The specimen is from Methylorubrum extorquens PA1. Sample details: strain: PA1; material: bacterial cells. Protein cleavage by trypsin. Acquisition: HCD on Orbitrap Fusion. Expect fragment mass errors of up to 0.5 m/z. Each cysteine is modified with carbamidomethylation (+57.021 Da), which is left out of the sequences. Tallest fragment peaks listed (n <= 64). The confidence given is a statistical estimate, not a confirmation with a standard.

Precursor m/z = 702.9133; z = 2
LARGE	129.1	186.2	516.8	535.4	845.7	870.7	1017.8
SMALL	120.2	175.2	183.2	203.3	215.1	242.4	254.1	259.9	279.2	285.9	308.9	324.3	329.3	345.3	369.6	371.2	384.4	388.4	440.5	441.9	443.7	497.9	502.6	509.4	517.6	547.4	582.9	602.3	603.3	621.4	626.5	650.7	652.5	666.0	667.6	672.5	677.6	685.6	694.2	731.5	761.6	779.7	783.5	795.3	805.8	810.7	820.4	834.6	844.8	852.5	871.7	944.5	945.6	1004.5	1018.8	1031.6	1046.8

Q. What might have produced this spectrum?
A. TTGKFPLILTTGR (high, 99%)

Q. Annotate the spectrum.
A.
imm. F: 120.2
y1 or a2: 175.2
b2: 203.3
b4-NH3: 371.2
b4: 388.4
y9++: 509.4
b5: 535.4
y5: 547.4
y11++: 602.3
y12++: 652.5
precursor-H2O++: 694.2
y8: 870.7
y8 13C: 871.7
y9: 1017.8
y9 13C: 1018.8

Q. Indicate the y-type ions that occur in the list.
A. y5, y8, y9, y11 and y12.

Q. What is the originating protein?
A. Formate dehydrogenase subunit alpha (BK022_05315, A0A1S1P3A3), residues 808 to 820; it is shared, with other genes numbering 1.

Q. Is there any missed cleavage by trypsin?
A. The missed-cleavage count is 1, with no cut after K4.